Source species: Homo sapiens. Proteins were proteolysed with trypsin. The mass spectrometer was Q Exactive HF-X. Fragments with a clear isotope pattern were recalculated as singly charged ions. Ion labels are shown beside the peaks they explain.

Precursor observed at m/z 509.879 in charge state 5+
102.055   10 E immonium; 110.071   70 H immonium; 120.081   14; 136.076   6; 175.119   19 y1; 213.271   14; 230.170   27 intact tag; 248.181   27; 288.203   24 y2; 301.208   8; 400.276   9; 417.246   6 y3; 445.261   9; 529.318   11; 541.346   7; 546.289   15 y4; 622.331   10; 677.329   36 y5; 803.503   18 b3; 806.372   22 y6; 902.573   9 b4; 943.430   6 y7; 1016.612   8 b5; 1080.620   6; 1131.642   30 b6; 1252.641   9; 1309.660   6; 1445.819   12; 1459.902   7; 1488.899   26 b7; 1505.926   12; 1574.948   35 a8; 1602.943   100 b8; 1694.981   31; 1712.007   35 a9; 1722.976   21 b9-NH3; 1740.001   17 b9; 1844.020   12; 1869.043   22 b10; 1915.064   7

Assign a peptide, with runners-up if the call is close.
* (+229.16)-K(+229.16)SEVNDK(+229.16)NHEMEEIR (confident, 99%)

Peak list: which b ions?
b3, b4, b5, b6, b7, b8, b9 and b10.

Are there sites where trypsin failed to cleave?
Missed after K1 and K7; count 2.

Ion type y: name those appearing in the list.
y1, y2, y3, y4, y5, y6 and y7.

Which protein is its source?
Structural maintenance of chromosomes protein 1A (SMC1A, Q14683), residues 881 to 895.